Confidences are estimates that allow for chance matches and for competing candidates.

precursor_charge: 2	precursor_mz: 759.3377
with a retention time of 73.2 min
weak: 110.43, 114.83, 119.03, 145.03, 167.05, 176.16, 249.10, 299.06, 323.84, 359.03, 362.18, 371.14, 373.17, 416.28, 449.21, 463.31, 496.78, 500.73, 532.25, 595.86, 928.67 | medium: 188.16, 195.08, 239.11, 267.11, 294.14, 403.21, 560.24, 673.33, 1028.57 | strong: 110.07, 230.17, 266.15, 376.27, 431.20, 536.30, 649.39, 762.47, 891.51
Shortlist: {"(+42.01)-S(+79.97)T(+79.97)VHEILC(+57.02)K(+229.16)": "confident, 99%"}
Modifications: acetylation on the N-terminus, phosphorylation on S1, phosphorylation on T2, carbamidomethylation on C8 and a TMT 6/10/11-plex tag on K9; Molecular formula: C56[13C]4H103N14[15N]O24P2S; Calculated monoisotopic mass: 1516.6601 Da; Precursor error: +0.5 ppm; Explained intensity: 59%; Bond coverage: 6 of 8; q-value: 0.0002
Peaks accounted for:
mz,ion
376.27,y1
536.30,y2
649.39,y3
762.47,y4
891.51,y5
1028.57,y6
239.11,int. HE-CO
249.10,int. HE-H2O
267.11,int. HE
110.07,imm. H
230.17,cleaved tag

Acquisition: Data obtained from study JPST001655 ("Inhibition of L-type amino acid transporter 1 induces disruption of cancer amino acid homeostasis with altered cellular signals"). Origin (species): Homo sapiens. Sample conditions: material: biliary tract cancer cells; strain: KKU-100; time: 30 min; extract: Fe(III)-IMAC phosphopeptide enrichment. The peptides result from digestion with trypsin. Measured on Q Exactive.